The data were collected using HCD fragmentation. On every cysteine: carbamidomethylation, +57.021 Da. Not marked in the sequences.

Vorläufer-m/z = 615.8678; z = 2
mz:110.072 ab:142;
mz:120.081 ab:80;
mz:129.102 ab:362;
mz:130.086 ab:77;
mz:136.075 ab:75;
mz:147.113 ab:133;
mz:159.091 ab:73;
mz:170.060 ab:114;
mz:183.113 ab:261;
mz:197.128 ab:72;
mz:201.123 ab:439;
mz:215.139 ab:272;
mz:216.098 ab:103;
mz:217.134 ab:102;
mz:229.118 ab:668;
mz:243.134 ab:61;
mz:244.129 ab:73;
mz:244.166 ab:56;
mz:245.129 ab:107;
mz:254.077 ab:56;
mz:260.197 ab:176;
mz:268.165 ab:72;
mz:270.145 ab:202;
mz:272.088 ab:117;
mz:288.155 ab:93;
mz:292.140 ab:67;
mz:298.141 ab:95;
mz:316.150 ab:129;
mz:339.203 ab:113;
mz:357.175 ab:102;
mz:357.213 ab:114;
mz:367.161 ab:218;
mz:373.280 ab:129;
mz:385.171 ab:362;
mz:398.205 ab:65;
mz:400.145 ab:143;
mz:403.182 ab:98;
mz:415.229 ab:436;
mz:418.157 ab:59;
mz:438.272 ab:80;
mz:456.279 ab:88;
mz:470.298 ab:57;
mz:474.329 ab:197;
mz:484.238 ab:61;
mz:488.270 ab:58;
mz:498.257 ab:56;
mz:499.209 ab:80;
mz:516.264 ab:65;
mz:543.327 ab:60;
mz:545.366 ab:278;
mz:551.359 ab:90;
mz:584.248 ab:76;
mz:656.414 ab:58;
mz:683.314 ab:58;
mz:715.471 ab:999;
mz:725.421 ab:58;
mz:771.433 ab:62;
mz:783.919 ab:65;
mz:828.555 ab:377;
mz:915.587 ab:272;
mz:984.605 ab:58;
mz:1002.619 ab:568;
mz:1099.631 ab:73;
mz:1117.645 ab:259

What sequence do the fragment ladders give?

A precursor at m/z 615.8678 with charge 2+ means a neutral mass of 1229.721 Da.

y series read C-terminus first; origin at water plus a proton (19.018):
y1 147.113: +128.095 = K
y2 260.197: +113.084 = L/I
y3 373.280: +113.083 = L/I
y4 474.329: +101.049 = T
y5 545.366: +71.037 = A
y7 715.471: +170.105 = a gap (could be A + V, or G + L/I, in either order)
y8 828.555: +113.084 = L/I
y9 915.587: +87.032 = S
y10 1002.619: +87.032 = S
y11 1117.645: +115.026 = D
Beyond the last y ion, up to the whole peptide (MH+): 113.08 = L/I

b ladder (N-terminus first), start = proton (1.007):
b2 229.118: +228.111 = a gap (could be D + L/I, or E + V, or M + P, in either order)
b3 316.150: +87.032 = S
b4 403.182: +87.032 = S
b5 516.264: +113.082 = L/I

From these steps alone: LDSSL<gap 170.105>ATLLK. L stands for leucine or isoleucine, which have the same mass.

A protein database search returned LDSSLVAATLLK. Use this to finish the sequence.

170.105: VA, 170.106 by calculation
Whole peptide: calculated 1229.723 Da, measured 1229.721.

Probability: 0.99
Peak annotations: 147.113 is y1; 260.197 is y2; 373.280 is y3; 474.329 is y4; 545.366 is y5; 715.471 is y7; 828.555 is y8; 915.587 is y9; 1002.619 is y10; 1117.645 is y11; 229.118 is b2; 316.150 is b3; 403.182 is b4; 516.264 is b5; 129.102 is y1-H2O; 130.086 is y1-NH3; 984.605 is y10-H2O; 1099.631 is y11-H2O; 298.141 is b3-H2O; 385.171 is b4-H2O; 498.257 is b5-H2O; 201.123 is a2; 288.155 is a3; 488.270 is a5; 197.128 is TL-H2O internal; 215.139 is TL internal; 244.129 is AAT internal; 357.213 is AATL internal